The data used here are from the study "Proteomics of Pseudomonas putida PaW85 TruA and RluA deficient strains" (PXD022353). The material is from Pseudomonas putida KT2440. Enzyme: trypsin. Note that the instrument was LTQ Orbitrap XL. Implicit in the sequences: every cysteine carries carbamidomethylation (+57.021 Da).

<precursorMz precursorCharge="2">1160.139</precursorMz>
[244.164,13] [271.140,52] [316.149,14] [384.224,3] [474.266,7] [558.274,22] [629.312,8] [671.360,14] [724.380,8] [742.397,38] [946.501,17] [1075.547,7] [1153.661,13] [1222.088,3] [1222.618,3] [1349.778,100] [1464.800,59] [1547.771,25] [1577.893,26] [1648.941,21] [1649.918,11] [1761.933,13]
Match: TDVLELAIDPVGGDIVQLNLPK
Confidence in the match: fairly confident
Close rivals: none found
Modifications: none
Calculated mass: 2318.2733 Da
Explained intensity: 68%
Source protein: Membrane protein insertase YidC (yidC, P0A140)
Species: Pseudomonas putida
Order not shown by the fragments: T1-V3, L4-E5, P10-V11, G12-L20, P21-K22
Annotated peaks:
244.16  y2
316.15  b3
558.27  b5
671.36  b6
724.38  b7-H2O
742.40  b7
1153.66  y11
1349.78  y13
1464.80  y14
1577.89  y15
1648.94  y16